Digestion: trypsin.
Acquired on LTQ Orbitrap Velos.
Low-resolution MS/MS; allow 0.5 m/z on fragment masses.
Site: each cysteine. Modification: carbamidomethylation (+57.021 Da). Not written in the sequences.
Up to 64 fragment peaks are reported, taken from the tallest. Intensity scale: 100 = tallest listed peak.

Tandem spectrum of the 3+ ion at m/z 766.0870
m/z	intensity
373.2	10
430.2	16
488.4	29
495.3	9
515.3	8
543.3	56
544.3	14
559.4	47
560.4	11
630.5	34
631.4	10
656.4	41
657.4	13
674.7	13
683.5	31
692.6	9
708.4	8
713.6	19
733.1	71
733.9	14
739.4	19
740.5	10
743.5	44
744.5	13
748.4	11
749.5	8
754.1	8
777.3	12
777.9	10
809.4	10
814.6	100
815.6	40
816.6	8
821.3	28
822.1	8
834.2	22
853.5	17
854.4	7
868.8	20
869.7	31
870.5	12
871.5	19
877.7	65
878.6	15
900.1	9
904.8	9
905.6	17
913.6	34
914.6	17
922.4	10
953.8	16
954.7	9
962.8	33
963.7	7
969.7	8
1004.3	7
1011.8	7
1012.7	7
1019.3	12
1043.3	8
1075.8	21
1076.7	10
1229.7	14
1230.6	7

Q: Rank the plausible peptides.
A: [Formyl]-ACIGIITNPVNTTVAIAAEVLK (confidence 0.85); alternatively another sequence or form (confidence 0.15)

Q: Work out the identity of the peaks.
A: 373.2 is b3; 430.2 is b4; 488.4 is y4; 515.3 is a5; 543.3 is b5; 544.3 is b5 13C; 559.4 is y5; 560.4 is y5 13C; 630.5 is y6; 631.4 is y6 13C; 656.4 is b6; 657.4 is b6 13C; 683.5 is b13-18(2+); 692.6 is b13(2+); 713.6 is y14(2+); 733.1 is b14-18(2+); 739.4 is b7-18; 740.5 is b7-18 13C; 743.5 is y7; 744.5 is y7 13C; 814.6 is y8; 815.6 is y8 13C; 821.3 is y16(2+); 834.2 is b16(2+); 853.5 is b8-18; 869.7 is b17(2+); 871.5 is b8; 877.7 is y17(2+); 913.6 is y9; 914.6 is y9 13C; 953.8 is y19-18(2+); 962.8 is y19(2+); 969.7 is b19(2+); 1019.3 is y20(2+) or b20(2+); 1075.8 is b21(2+); 1229.7 is y12; 1230.6 is y12 13C

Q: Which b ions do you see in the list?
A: b3, b4, b5, b6, b8, b13, b16, b17, b19 and b21.